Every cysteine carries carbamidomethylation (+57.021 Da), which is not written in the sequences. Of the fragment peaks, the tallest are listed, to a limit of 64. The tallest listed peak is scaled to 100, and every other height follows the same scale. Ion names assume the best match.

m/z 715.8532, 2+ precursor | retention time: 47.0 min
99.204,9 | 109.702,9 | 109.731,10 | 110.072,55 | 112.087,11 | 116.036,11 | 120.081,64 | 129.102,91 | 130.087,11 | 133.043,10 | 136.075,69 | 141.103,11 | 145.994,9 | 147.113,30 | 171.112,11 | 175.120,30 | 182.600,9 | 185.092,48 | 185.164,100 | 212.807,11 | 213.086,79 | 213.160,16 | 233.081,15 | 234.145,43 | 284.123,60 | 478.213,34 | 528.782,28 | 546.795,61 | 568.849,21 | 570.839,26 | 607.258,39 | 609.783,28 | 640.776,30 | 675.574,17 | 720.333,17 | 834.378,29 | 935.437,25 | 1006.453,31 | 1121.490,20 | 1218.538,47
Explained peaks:
y1 +K	147.113
y2 +S	234.145
y4 +DE	478.213
y5 +E	607.258
y6 +L	720.333
y7 +N	834.378
y8 +T	935.437
y9 +A	1006.453
y10 +D	1121.490
y11 +P	1218.538
y11^2	609.783
b2 +VL	213.160
y1-H2O	129.102
y1-NH3	130.087
a2	185.164
internal-PDA	284.123
Assignment: VLPDATNLEDESK [near certain, 99%]
Molecular formula: C60H99N15O25
Calculated monoisotopic mass: 1429.6937 Da
Share of listed intensity explained: 49%
Protein match: Sugar transport protein 7 (STP7, O04249)
Protein's organism: Arabidopsis thaliana
Neutral mass: 1429.692 Da
Order not fixed by the main ion series: V1-L2, D10-E11

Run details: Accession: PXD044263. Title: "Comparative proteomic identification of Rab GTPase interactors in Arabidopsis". The material is from Arabidopsis thaliana. Conditions of this sample: strain: Col-0; material: roots; treatment: naphthyl acetic acid; dose: 5 µM; time: 3 days after treatment (17 days growth); medium: 0.3x Murashige and Skoog, 1% sucrose, liquid; extract: anti-GFP co-immunoprecipitation of crosslinked microsomes. The digesting enzyme was trypsin. Source instrument: Q Exactive.